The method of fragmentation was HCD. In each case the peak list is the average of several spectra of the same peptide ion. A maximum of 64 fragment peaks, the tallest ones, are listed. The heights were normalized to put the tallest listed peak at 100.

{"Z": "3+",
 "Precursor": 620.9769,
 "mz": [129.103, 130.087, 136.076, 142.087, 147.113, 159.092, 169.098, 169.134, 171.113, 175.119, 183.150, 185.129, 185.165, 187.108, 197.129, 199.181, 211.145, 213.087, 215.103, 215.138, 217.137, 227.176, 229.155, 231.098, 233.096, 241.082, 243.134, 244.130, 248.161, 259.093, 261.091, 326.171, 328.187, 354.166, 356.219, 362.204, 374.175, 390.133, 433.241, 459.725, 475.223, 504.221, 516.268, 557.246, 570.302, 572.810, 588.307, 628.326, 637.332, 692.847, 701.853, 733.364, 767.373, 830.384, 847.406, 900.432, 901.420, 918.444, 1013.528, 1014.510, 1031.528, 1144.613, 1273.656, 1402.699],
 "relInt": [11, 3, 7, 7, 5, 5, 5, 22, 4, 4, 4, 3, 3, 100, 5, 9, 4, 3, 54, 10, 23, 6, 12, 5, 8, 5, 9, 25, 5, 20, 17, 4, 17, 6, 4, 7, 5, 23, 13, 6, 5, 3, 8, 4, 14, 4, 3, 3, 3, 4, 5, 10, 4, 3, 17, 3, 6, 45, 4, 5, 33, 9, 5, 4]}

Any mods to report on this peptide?
No modification to report.

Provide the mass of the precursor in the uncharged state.
1859.909 Da = 3 × (m/z − 1.00728).

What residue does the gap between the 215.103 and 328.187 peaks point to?
The peaks are 113.084 apart, matching leucine or isoleucine (L/I) with residue mass 113.084.

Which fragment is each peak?
- y(1), 147.113
- y(2), 248.161
- y(3), 362.204
- y(4), 433.241
- y(5), 570.302
- y(6), 733.364
- y(7), 847.406
- y(8), 918.444
- y(8)^2+, 459.725
- y(9), 1031.528
- y(9)^2+, 516.268
- y(10), 1144.613
- y(10)^2+, 572.810
- y(11), 1273.656
- y(11)^2+, 637.332
- y(12), 1402.699
- y(12)^2+, 701.853
- y(13)^2+, 767.373
- b(2), 215.103
- b(3), 328.187
- b(9), 1014.510
- y(1)-H2O, 129.103
- y(1)-NH3, 130.087
- y(8)-H2O, 900.432
- y(8)-NH3, 901.420
- y(11)-H2O^2+, 628.326
- y(12)-H2O^2+, 692.847
- a(2), 187.108
- IA internal, 185.129
- II-CO internal, 199.181
- EI-CO internal, 215.138
- II internal, 227.176
- EE-CO internal, 231.098
- ME-CO internal, 233.096
- EE-H2O internal, 241.082
- EI internal, 243.134
- EE internal, 259.093
- ME internal, 261.091
- EII internal, 356.219
- LME internal, 374.175
- MEE internal, 390.133
- Imm-Y, 136.076

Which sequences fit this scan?
DVLMEEIIANYHANTK
Confidence: confident, 99%
Close rivals: n/a

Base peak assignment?
The peak at m/z 187.108 comes from a(2), that is, the first 2 residues (DV), charge 1+, minus CO.

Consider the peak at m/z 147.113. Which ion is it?
mz=147.113; ion=y(1); description=the last residue (K), charge 1+

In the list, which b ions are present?
b2, b3 and b9.